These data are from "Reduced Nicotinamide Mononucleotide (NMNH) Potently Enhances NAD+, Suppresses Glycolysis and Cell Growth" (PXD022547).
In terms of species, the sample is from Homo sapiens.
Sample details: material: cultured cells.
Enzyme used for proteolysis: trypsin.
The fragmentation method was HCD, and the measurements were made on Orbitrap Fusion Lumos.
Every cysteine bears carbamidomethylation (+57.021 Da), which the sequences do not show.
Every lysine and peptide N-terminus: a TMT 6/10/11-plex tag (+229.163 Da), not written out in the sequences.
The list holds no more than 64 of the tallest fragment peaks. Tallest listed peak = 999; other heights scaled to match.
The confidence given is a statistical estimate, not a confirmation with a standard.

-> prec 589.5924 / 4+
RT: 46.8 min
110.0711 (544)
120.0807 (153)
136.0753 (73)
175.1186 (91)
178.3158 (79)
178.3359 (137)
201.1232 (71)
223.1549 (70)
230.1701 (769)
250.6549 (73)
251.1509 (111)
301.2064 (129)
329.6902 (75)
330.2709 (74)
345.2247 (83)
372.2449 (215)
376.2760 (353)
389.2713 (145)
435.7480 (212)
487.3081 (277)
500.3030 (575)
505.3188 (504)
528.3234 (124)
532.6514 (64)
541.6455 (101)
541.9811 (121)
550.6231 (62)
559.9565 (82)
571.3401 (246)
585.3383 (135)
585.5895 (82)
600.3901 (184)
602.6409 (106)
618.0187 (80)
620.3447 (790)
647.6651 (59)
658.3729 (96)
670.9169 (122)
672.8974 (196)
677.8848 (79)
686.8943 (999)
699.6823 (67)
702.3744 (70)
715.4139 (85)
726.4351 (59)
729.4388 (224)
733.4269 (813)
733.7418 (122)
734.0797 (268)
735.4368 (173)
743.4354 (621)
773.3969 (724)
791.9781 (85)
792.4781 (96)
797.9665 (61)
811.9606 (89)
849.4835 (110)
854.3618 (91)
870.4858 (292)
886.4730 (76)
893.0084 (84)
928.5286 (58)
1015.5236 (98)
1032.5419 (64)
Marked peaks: {"376.2760": "y1", "505.3188": "y2", "620.3447": "y3", "733.4269": "y4", "870.4858": "y5", "435.7480": "y5(2+)", "670.9169": "y7(2+)", "735.4368": "y8(2+)", "791.9781": "y9(2+)", "528.3234": "y9(3+)", "849.4835": "y10(2+)", "893.0084": "y11(2+)", "928.5286": "y12(2+)", "301.2064": "b1", "372.2449": "b2", "500.3030": "b3", "571.3401": "b4", "658.3729": "b5", "773.3969": "b6", "886.4730": "b7", "1015.5236": "b8", "686.8943": "b9(2+)", "743.4354": "b10(2+)", "811.9606": "b11(2+)", "541.6455": "b11(3+)", "487.3081": "y2-H2O", "715.4139": "y4-H2O", "726.4351": "y8-H2O(2+)", "677.8848": "b9-H2O(2+)", "585.3383": "prec-NH3(4+)", "223.1549": "internal IH-CO", "251.1509": "internal IH", "600.3901": "internal LEK", "110.0711": "Imm-H", "230.1701": "cleaved tag", "541.9811": "b11(3+)+i", "585.5895": "prec-NH3(4+)+i", "792.4781": "y9(2+)+i"}
Ranking:
- AAQASDLEKIHLDEK 99%
Chemical formula: C95[13C]12H178N23[15N]3O32; Monoisotopic mass: 2354.3414 Da; Error: -0.4 ppm; Matched intensity: 79%; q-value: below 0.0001; Taxon: Homo sapiens; Neutral mass: 2354.340 Da; Residues whose order the peaks leave open: none